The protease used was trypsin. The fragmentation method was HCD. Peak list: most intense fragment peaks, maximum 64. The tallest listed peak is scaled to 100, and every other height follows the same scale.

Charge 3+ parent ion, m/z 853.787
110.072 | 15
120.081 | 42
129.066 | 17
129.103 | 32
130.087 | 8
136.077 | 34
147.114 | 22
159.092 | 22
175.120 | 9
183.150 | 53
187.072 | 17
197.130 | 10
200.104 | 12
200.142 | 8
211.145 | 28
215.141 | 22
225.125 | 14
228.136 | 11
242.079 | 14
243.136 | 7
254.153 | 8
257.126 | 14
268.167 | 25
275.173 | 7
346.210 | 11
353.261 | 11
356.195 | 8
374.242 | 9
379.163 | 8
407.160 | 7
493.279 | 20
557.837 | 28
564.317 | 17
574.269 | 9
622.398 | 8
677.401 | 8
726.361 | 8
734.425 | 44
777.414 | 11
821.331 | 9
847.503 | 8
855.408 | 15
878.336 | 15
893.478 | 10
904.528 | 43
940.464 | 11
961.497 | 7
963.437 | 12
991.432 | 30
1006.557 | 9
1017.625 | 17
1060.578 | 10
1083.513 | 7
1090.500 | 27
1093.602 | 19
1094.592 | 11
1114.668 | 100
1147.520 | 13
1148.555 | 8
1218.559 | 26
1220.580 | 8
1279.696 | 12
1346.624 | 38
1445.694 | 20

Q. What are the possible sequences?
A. DSGFYGGHGIVGAQVPLGIGLAFAQK
Confidence: 99%

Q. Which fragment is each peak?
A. 1114.668 [y11]; 183.150 [int PL-CO]; 734.425 [y7]; 904.528 [y9]; 120.081 [imm(F)]; 1346.624 [b14]; 136.077 [imm(Y)]; 129.103 [y1-H2O]; 991.432 [b10]; 557.837 [y11²⁺]; 211.145 [int PL]; 1090.500 [b11]; 1218.559 [b13]; 268.167 [int PLG]; 147.114 [y1]; 493.279 [y4]; 1445.694 [b15]; 1017.625 [y10]; 129.066 [int GA]; 564.317 [y5]; 110.072 [imm(H)]; 242.079 [b3-H2O]; 257.126 [int GAQ]; 1147.520 [b12]; 963.437 [a10]; 200.104 [int AQ]; 228.136 [int QV]; 346.210 [y3]; 197.130 [int VP]; 821.331 [b8]; 574.269 [b12²⁺]; 847.503 [y8]; 356.195 [int VGAQ]; 130.087 [y1-NH3]; 379.163 [a4]; 677.401 [y6]; 200.142 [int QV-CO]; 275.173 [y2]; 407.160 [b4]
Probable second peptide in the scan: ELGEWSLENYLNIK/2 at m/z 854.44, with 243.136 [b2]; 374.242 [y3]; 893.478 [y7]; 1006.557 [y8]; 1093.602 [y9]